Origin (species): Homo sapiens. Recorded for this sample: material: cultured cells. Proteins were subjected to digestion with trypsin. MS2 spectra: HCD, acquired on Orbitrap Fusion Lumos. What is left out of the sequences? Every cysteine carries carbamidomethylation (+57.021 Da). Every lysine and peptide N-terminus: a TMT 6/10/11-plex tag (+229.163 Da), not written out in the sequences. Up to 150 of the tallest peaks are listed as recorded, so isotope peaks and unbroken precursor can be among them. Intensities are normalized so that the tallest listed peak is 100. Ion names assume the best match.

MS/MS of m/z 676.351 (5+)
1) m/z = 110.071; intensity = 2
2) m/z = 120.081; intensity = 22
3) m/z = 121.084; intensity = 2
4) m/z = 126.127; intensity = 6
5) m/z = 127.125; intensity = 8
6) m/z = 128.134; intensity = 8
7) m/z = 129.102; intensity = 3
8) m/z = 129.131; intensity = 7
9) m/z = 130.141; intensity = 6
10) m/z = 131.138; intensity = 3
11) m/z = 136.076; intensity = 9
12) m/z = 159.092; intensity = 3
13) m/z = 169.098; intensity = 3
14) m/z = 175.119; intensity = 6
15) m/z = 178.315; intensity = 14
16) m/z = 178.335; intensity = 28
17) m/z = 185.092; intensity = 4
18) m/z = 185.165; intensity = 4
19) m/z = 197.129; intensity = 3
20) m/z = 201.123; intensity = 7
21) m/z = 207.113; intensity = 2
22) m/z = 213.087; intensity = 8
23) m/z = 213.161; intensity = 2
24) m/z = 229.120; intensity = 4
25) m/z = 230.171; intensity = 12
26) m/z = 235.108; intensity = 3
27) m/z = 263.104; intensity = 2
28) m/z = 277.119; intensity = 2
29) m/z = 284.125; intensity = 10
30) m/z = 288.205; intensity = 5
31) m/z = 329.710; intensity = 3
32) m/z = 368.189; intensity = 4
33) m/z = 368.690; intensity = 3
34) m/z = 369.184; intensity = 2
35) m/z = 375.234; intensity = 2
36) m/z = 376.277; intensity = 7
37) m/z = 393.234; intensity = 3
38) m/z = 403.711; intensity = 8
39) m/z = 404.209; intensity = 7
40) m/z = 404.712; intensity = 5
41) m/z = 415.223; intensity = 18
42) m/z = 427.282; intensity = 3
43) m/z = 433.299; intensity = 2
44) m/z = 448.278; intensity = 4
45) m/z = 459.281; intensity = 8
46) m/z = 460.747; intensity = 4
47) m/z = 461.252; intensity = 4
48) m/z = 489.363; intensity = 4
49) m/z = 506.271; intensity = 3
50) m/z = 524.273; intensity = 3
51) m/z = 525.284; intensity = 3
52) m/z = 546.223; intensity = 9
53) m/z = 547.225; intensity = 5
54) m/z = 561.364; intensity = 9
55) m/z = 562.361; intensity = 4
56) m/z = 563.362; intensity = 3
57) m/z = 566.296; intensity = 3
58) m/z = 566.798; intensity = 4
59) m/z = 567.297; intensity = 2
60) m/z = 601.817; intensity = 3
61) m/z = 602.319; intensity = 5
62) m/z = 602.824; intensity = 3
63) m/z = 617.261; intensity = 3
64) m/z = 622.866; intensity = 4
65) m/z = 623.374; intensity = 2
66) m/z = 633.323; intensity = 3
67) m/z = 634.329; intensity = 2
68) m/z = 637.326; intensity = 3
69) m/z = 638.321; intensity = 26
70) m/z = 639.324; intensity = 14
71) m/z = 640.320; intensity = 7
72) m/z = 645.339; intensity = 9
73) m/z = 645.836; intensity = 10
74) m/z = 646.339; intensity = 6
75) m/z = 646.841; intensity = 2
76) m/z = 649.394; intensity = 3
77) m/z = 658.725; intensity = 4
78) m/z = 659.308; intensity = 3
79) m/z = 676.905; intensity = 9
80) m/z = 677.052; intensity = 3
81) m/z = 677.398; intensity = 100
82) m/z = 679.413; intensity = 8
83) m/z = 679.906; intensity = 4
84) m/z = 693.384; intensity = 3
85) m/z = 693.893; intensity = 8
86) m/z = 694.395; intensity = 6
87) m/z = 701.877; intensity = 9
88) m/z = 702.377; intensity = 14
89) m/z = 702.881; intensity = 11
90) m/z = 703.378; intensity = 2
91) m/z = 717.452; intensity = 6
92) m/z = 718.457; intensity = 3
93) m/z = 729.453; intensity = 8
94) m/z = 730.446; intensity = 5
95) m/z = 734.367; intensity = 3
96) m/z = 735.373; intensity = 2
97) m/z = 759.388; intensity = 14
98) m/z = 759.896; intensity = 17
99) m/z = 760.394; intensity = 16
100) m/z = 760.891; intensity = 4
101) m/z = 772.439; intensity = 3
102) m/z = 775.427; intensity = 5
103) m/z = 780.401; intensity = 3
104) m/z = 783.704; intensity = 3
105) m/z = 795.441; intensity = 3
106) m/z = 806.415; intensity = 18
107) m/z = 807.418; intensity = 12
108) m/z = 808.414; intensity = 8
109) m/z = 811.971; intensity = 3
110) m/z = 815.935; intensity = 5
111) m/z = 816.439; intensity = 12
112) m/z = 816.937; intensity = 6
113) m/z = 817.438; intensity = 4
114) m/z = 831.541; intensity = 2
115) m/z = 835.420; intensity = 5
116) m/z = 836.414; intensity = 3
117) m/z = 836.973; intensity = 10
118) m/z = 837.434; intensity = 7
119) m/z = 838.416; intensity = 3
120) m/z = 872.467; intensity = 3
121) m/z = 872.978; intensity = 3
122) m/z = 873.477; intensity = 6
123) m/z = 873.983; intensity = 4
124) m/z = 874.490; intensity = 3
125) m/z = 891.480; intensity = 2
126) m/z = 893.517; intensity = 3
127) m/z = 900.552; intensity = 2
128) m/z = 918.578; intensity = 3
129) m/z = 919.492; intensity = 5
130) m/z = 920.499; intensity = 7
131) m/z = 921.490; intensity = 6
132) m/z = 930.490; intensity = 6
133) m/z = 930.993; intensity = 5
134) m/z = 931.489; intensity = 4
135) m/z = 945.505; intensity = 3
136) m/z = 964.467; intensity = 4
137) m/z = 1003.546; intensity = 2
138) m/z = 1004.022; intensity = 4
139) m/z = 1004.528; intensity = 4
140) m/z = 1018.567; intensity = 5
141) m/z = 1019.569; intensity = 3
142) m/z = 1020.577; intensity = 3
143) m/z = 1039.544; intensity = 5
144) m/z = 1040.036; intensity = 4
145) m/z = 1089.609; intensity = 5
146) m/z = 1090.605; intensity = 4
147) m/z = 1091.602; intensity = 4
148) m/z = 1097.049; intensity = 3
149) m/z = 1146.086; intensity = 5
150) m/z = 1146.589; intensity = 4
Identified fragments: 175.119 is y1, 459.281 is y3, 566.296 is y10(2+), 601.817 is y11(2+), 645.339 is y12(2+), 701.877 is y13(2+), 759.388 is y14(2+), 815.935 is y15(2+), 872.467 is y16(2+), 393.234 is b1, 524.273 is b2, 638.321 is b3, 806.415 is b5, 919.492 is b6, 1018.567 is b7, 1089.609 is b8, 921.490 is y17-NH3(2+), 506.271 is b2-H2O, 284.125 is internal APD, 546.223 is internal PDAFD, 659.308 is internal PDAFDI, 120.081 is immonium F, 136.076 is immonium Y, 230.171 is tag ion, 126.127 is tag reporter, 127.125 is tag reporter, 128.134 is tag reporter, 129.131 is tag reporter, 130.141 is tag reporter, 131.138 is tag reporter, 121.084 is immonium F M+1, 547.225 is internal PDAFD M+1, 639.324 is b3 M+1, 645.836 is y12(2+) M+1, 646.339 is y12(2+) M+2, 646.841 is y12(2+) M+3, 702.377 is y13(2+) M+1, 702.881 is y13(2+) M+2, 703.378 is y13(2+) M+3, 759.896 is y14(2+) M+1, 760.394 is y14(2+) M+2, 760.891 is y14(2+) M+3, 807.418 is b5 M+1, 808.414 is b5 M+2, 1019.569 is b7 M+1, 1020.577 is b7 M+2, 1090.605 is b8 M+1, 1091.602 is b8 M+2
Leading candidate: YMNPAIVAPDAFDIIDLSAGGQLTTDQRR
P(correct): 0.99
Calculated monoisotopic mass: 3376.7288 Da; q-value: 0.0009; Organism: Homo sapiens; Observed mass: 3376.719 Da